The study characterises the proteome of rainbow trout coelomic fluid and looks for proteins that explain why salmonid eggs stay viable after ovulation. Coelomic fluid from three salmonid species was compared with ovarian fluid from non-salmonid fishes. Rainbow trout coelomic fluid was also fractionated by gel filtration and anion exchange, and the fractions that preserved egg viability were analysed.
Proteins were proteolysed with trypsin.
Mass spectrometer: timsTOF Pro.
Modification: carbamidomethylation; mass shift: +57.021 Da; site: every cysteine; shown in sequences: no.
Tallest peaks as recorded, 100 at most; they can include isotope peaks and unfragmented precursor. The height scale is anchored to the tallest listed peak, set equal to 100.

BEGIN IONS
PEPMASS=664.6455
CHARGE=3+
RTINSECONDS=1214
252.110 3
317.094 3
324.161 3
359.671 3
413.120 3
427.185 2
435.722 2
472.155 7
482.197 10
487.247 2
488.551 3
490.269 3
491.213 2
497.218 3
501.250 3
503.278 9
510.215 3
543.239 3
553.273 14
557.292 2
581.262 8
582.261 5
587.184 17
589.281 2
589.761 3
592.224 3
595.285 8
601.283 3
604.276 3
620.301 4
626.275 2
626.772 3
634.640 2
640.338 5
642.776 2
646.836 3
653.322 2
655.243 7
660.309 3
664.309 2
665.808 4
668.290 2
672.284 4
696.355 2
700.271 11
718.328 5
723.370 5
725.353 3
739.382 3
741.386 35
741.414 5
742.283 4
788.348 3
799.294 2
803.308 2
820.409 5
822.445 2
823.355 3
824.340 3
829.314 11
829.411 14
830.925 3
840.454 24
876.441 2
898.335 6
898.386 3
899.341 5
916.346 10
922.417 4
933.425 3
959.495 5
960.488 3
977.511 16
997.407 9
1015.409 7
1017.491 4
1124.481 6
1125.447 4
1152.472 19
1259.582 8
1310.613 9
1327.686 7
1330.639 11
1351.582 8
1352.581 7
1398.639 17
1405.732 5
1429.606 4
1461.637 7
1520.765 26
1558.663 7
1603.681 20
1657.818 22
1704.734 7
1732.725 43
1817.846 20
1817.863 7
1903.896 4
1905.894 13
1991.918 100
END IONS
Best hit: SSCHDLESVHVTHNEIK
Probability: 99%
Not ruled out: n/a
Molecular formula: C82H130N26O30S; Mass error: -1.0 ppm; Backbone bonds with an ion: 14 of 16; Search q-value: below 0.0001; From protein: Transcobalamin-2-like (LOC113091405, A0A6P6NVA9); Observed mass: 1990.915 Da; Order not shown by the fragments: I16-K17
Peak assignments: 503.278 -> y4, 640.338 -> y5 +H, 741.386 -> y6 +T, 840.454 -> y7 +V, 977.511 -> y8 +H, 646.836 -> y11^2 +ESV, 1405.732 -> y12 +L, 1520.765 -> y13 +D, 1657.818 -> y14 +H, 829.411 -> y14^2, 1817.863 -> y15 +C, 472.155 -> b4, 587.184 -> b5 +D, 700.271 -> b6 +L, 829.314 -> b7 +E, 916.346 -> b8 +S, 1015.409 -> b9 +V, 1152.472 -> b10 +H, 626.275 -> b11^2 +V, 1603.681 -> b14 +THN, 1732.725 -> b15 +E, 723.370 -> y6-H2O, 822.445 -> y7-H2O, 959.495 -> y8-H2O, 820.409 -> y14-H2O^2, 317.094 -> b3-H2O, 898.335 -> b8-H2O, 997.407 -> b9-H2O, 1124.481 -> a10, 1704.734 -> a15, 1991.918 -> precursor, 413.120 -> internal CHD, 482.197 -> internal THNE, 626.772 -> b11^2 13C, 899.341 -> b8-H2O 13C